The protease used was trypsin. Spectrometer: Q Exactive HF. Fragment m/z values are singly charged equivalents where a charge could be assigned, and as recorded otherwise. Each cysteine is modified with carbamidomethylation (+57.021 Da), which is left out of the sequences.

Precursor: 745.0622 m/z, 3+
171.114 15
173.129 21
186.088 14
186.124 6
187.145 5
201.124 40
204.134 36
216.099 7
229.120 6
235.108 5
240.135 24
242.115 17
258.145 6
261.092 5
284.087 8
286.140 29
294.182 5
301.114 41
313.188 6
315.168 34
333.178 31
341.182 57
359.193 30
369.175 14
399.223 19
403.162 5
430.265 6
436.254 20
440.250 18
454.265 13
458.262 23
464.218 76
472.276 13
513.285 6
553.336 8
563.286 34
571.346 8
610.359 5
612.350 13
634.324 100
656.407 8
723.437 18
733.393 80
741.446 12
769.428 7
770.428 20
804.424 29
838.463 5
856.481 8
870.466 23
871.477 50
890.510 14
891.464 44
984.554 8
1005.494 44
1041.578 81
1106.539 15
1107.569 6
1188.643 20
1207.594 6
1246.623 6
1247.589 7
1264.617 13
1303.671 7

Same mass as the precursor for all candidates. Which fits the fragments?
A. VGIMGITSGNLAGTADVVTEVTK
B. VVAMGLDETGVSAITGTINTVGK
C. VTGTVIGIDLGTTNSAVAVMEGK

Answer: C (VTGTVIGIDLGTTNSAVAVMEGK).

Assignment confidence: 99%
Peaks accounted for:
m/z 634.324: y6
m/z 733.393: y7
m/z 464.218: y4
m/z 341.182: b4-H2O
m/z 891.464: y9
m/z 1005.494: y10
m/z 201.124: b2
m/z 204.134: y2
m/z 563.286: y5
m/z 315.168: y3-H2O
m/z 333.178: y3
m/z 359.193: b4
m/z 804.424: y8
m/z 286.140: int. GID
m/z 240.135: b3-H2O
m/z 458.262: b5
m/z 173.129: a2
m/z 399.223: int. IGID
m/z 723.437: b8-H2O
m/z 440.250: b5-H2O
m/z 1106.539: y11
m/z 171.114: int. IG
m/z 1264.617: y13
m/z 741.446: b8
m/z 571.346: b6
m/z 553.336: b6-H2O
m/z 856.481: b9
m/z 1247.589: y13-NH3
m/z 216.099: int. TN
m/z 186.124: y2-H2O
m/z 430.265: a5
m/z 1246.623: y13-H2O
m/z 1207.594: y12
m/z 258.145: b3
m/z 229.120: int. ID
m/z 838.463: b9-H2O
m/z 610.359: b7-H2O
m/z 261.092: int. ME